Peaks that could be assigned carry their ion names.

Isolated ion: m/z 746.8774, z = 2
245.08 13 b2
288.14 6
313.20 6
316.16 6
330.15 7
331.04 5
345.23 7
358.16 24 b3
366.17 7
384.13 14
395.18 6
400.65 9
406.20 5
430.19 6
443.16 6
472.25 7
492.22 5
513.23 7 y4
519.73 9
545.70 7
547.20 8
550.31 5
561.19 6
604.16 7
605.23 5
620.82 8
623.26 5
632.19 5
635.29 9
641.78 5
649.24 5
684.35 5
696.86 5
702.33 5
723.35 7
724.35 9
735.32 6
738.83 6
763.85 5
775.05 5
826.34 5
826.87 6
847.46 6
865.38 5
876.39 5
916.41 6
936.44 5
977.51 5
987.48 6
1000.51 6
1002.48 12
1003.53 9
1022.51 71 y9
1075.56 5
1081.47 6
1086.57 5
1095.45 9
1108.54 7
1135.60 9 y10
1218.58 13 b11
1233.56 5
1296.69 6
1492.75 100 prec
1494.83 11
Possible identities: {"DEILPTTPISEQK and a sodium ion in place of a proton (+21.982 Da), position not fixed by the fragments": "90%"}
Source protein: Small ribosomal subunit protein uS3 (Rps3, P62908)
Taxon: Mus musculus
Neutral mass: 1491.740 Da

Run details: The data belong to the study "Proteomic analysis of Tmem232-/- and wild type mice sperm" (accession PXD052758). Sample origin: Mus musculus. The sample: material: sperm from caudal epididymis; time: 8 weeks old; multiplexed genotypes: Tmem232 knockout and wild type. Proteins were cut into peptides with trypsin. Tandem mass spectra were obtained on timsTOF Pro. Fragment m/z values are singly charged equivalents where a charge could be assigned, and as recorded otherwise.